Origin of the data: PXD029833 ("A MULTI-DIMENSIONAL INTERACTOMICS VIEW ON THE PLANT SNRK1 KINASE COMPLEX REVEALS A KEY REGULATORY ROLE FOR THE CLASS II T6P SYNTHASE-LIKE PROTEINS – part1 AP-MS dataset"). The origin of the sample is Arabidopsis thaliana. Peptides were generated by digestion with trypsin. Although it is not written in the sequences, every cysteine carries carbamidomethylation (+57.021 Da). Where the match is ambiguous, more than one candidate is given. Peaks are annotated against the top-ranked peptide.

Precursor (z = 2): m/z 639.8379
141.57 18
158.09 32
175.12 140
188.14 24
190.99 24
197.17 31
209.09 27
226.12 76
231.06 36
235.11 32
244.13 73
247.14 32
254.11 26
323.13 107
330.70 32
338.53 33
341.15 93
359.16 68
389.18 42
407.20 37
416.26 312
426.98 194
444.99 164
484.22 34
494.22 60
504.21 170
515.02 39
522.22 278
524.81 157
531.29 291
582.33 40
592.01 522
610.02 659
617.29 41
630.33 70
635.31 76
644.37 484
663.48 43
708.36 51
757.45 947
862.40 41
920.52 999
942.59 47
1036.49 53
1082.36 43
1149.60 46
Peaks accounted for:
m/z 175.12: y1 +R
m/z 416.26: y3 +LQ
m/z 531.29: y4 +D
m/z 644.37: y5 +L
m/z 757.45: y6 +L
m/z 920.52: y7 +Y
m/z 524.81: y8^2+ +K
m/z 582.33: y9^2+ +D
m/z 231.06: b2 +DD
m/z 359.16: b3 +K
m/z 522.22: b4 +Y
m/z 635.31: b5 +L
m/z 158.09: y1-17
m/z 341.15: b3-18
m/z 504.21: b4-18
m/z 617.29: b5-18
m/z 244.13: int. DK
Candidate peptides:
- DDKYLLDLQR: 0.99
Modified residues: none
Chemical formula: C56H91N15O19
Mass error: -0.2 ppm
Matched intensity: 62%
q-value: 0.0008
Precursor neutral mass: 1277.661 Da
Stretches of unproven order: L8-Q9